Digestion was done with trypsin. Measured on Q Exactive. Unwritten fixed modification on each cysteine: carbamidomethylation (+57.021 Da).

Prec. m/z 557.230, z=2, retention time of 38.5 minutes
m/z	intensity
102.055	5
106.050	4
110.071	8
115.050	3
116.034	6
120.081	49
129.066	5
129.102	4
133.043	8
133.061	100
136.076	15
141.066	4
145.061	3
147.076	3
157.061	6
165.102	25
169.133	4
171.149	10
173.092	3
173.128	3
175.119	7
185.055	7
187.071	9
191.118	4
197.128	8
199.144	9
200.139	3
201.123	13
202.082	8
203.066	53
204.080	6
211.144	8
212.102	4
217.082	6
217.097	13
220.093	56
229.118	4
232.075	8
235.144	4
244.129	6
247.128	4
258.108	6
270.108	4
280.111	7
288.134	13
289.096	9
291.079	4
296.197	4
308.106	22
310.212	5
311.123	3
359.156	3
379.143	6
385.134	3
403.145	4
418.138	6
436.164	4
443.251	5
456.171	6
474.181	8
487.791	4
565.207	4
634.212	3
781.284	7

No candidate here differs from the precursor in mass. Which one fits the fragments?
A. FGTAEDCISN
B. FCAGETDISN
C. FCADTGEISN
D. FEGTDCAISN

B (FCAGETDISN).

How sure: 99%
What each peak is:
133.061,y1
220.093,y2
308.106,b2
379.143,b3
436.164,b4
565.207,b5
781.284,b7
115.050,y1-H2O
116.034,y1-NH3
202.082,y2-H2O
203.066,y2-NH3
280.111,a2
129.066,int AG
173.128,int IS-CO
187.071,int GE
201.123,int IS
204.080,int CA-CO
217.082,int TD
229.118,int DI
232.075,int CA
258.108,int AGE
289.096,int CAG
359.156,int AGET
403.145,int GETD
418.138,int CAGE
102.055,E immonium
120.081,F immonium
133.043,C(cam) immonium